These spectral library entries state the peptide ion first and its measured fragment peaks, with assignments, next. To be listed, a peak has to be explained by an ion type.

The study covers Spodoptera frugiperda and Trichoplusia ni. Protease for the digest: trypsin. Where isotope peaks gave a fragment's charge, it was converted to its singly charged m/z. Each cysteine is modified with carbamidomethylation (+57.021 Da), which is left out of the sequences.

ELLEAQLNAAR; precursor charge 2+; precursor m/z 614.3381
175.118 272 y1+
215.139 495 a2+
243.134 655 b2+
338.210 91 b3-H2O+
356.217 85 b3+
431.240 106 y4+
544.324 142 y5+
672.383 359 y6+
743.419 704 y7+
872.458 999 y8+
985.548 364 y9+
Est. probability: 99%

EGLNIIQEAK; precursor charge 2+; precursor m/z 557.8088
129.102 38 y1-H2O+
130.086 29 y1-NH3+
147.113 119 y1+
169.061 82 b2-H2O+
187.072 140 b2+
200.140 375 y2-H2O+
218.151 172 y2+
227.176 22 int(II)
228.134 248 int(LN)
242.151 44 int(IQ)
282.145 110 b3-H2O+
300.153 42 b3+
329.143 38 int(QEA)
329.184 142 y3-H2O+
347.191 138 y3+
371.194 80 int(IQE)
396.187 287 b4-H2O+
397.174 88 b4-NH3+
414.198 89 b4+
457.242 105 y4-H2O+
458.228 191 y4-NH3+
475.250 333 y4+
509.272 250 b5-H2O+
588.335 999 y5+
701.420 450 y6+
798.427 23 y7-NH3+
815.460 588 y7+
928.548 37 y8+
Est. probability: 99%

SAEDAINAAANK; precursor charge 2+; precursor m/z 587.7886
129.102 162 y1-H2O+
130.087 43 y1-NH3+
131.082 678 a2+
147.113 175 y1+
159.077 674 b2+
173.093 36 int(AE-CO)
186.088 51 int(NA)
201.088 74 int(AE)
217.084 33 int(ED-CO)
227.066 64 int(ED-H2O)
244.130 47 y2-NH3+
245.077 117 int(ED)
257.124 86 int(NAA)
261.156 269 y2+
270.109 43 b3-H2O+
288.119 178 b3+
298.102 61 int(AED-H2O)
299.171 58 int(AIN)
316.114 205 int(AED)
332.193 282 y3+
370.208 44 int(AINA)
385.135 112 b4-H2O+
387.153 44 int(AEDA)
403.147 160 b4+
403.231 298 y4+
446.190 38 a5+
456.174 131 b5-H2O+
474.186 188 b5+
474.269 296 y5+
569.263 34 b6-H2O+
571.284 89 y6-NH3+
684.375 19 y7-NH3+
701.396 727 y7+
772.435 566 y8+
870.431 42 y9-NH3+
887.459 999 y9+
998.490 193 y10-H2O+
1016.500 680 y10+
Est. probability: 99%

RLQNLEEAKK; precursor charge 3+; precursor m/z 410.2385
129.102 413 y1-H2O+
147.113 55 y1+
200.139 77 int(AK)
270.193 257 b2+
275.208 53 y2+
293.664 47 y5-H2O++
346.246 55 y3+
398.248 362 b3+
457.277 43 y4-H2O+
475.289 168 y4+
495.271 54 b4-NH3+
512.294 999 b4+
597.385 71 a5+
604.335 200 y5+
625.377 181 b5+
Est. probability: 99%

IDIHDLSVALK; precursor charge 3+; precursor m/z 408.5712
129.102 230 y1-H2O+
130.087 260 y1-NH3+
147.113 648 y1+
201.123 184 a2+
260.198 131 y2+
331.235 130 y3+
366.180 203 int(DIH)
594.289 205 b5+
745.446 214 y7+
882.509 999 y8+
Est. probability: 99%